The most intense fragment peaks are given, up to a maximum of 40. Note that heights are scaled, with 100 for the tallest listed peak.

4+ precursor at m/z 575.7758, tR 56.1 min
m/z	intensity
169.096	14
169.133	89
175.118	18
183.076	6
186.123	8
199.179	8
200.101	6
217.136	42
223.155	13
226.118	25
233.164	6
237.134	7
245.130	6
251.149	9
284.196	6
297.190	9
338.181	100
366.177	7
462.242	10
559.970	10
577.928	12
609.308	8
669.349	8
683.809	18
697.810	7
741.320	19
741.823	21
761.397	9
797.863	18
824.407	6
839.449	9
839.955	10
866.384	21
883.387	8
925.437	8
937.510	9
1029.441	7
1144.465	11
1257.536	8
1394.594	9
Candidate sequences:
  LMGPAVHIDVSGPC[Carbamidomethyl]AADRDYR - 90%
Modifications: carbamidomethylation on C14
Calculated mass: 2299.0838 Da
Share of listed intensity explained: 57%
From protein: Putative cyclase (NITMOv2_2228, A0A0K2GCQ4)
Location: 113-133
Precursor neutral mass: 2299.074 Da
Annotated peaks: 175.118: y1; 338.181: y2; 609.308: y4; 683.809: y12²⁺; 741.320: y13²⁺; 797.863: y14²⁺; 866.384: y15²⁺; 577.928: y15³⁺; 245.130: b2; 217.136: a2; 169.096: int(PA); 223.155: int(HI-CO); 226.118: int(GPA); 237.134: int(VH); 251.149: int(HI); 366.177: int(HID); 741.823: y13²⁺+i

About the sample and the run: The sample was obtained from Nitrospira moscoviensis. Enzyme used for proteolysis: trypsin. Mass spectrometer used: Q Exactive.